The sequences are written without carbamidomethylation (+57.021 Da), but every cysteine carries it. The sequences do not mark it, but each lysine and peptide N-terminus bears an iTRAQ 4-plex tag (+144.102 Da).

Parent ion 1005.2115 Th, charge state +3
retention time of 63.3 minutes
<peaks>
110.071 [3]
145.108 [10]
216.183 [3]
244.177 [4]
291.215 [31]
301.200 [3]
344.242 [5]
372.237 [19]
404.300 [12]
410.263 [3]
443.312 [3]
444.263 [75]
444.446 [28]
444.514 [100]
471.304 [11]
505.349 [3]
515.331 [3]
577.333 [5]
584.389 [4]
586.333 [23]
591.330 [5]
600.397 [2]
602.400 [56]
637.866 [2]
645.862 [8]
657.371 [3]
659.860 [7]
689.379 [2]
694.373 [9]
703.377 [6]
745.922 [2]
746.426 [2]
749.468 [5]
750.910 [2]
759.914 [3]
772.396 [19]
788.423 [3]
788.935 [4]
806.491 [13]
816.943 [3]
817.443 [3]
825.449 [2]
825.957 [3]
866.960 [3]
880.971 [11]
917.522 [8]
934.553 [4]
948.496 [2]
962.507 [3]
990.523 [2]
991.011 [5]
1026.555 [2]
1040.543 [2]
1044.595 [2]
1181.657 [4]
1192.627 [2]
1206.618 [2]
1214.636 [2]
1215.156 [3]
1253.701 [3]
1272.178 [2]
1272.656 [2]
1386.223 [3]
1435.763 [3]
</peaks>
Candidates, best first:
1. VGAVDADKHHSLGGQYGVQGFPTIK	99%
Modified residues: only the fixed ones
Molecular formula: C127[13C]9H213N36[15N]3O38
Calculated monoisotopic mass: 3012.6147 Da
Share of listed intensity explained: 56%
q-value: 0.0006
Protein match: Protein disulfide-isomerase A6 (PDIA6, Q15084)
Residues: 78-102
Protein's organism: Homo sapiens
Peak identities:
<peaks>
110.071 [3] H immonium
145.108 [10] tag ion
216.183 [3] a1
244.177 [4] b1
291.215 [31] y1
301.200 [3] b2
344.242 [5] a3
372.237 [19] b3
404.300 [12] y2
410.263 [3] internal KH
443.312 [3] a4
444.263 [75] n/a
444.446 [28] n/a
444.514 [100] n/a
471.304 [11] b4
505.349 [3] y3
515.331 [3] n/a
577.333 [5] n/a
584.389 [4] y4-18
586.333 [23] b5
591.330 [5] b9^2+
600.397 [2] n/a
602.400 [56] y4
637.866 [2] n/a
645.862 [8] n/a
657.371 [3] b6
659.860 [7] b10^2+
689.379 [2] n/a
694.373 [9] b11-18^2+
703.377 [6] b11^2+
745.922 [2] n/a
746.426 [2] n/a
749.468 [5] y5
750.910 [2] b12-18^2+
759.914 [3] b12^2+
772.396 [19] b7
788.423 [3] b13^2+
788.935 [4] b13^2+ M+1
806.491 [13] y6
816.943 [3] b14^2+
817.443 [3] b14^2+ M+1
825.449 [2] n/a
825.957 [3] n/a
866.960 [3] n/a
880.971 [11] b15^2+
917.522 [8] y7-17
934.553 [4] y7
948.496 [2] n/a
962.507 [3] b16^2+
990.523 [2] n/a
991.011 [5] b17^2+
1026.555 [2] n/a
1040.543 [2] b18^2+
1044.595 [2] b8
1181.657 [4] b9
1192.627 [2] n/a
1206.618 [2] b21^2+
1214.636 [2] n/a
1215.156 [3] n/a
1253.701 [3] y10
1272.178 [2] y21^2+
1272.656 [2] n/a
1386.223 [3] n/a
1435.763 [3] n/a
</peaks>

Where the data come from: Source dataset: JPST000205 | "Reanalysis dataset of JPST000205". Species: Homo sapiens. Quantitative proteomics comparing a metastatic clone of the colorectal cancer cell line HCT116 with its non-metastatic parent clone. Samples were iTRAQ 4-plex labelled (metastatic: 116/117. Protease used: trypsin. Data were collected on LTQ Orbitrap Velos.